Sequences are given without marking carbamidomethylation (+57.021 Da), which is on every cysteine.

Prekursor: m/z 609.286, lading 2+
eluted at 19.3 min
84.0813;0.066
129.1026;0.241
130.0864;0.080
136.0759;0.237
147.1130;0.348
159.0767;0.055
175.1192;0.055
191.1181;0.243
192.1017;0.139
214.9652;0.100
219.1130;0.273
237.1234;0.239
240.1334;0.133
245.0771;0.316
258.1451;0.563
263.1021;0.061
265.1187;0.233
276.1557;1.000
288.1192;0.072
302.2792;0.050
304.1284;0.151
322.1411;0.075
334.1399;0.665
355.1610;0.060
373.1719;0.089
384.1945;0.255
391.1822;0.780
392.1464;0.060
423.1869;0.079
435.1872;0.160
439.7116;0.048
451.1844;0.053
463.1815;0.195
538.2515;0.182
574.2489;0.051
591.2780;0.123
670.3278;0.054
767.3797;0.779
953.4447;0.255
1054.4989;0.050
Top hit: YTGEPGTAHER
Confidence in the match: 90%
Alternatives: nothing close
Modifications: none | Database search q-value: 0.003 | Protein match: nucleoside-diphosphate kinase (Esi_0101_0041, D7FGR6) | Protein positions: 79-89 | Observed mass: 1216.557 Da | Residues the ladder does not order: G6-E10
Annotation:
imm Y	136.0759
y1	175.1192
a2	237.1234
b2	265.1187
int(TGE)	288.1192
b3-H2O	304.1284
b3	322.1411
y7^2	384.1945
a4	423.1869
y8-H2O^2	439.7116
b4	451.1844
y6	670.3278
y7	767.3797
y9	953.4447
y10	1054.4989

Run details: The sample was taken from Ectocarpus siliculosus. Sample conditions: strain: Ec32; material: histones from isolated nuclei; extract: acid-extracted histones, SDS-PAGE gel band, protease digest. The protease used was trypsin. Tandem mass spectra were obtained on Q Exactive HF-X by means of HCD fragmentation.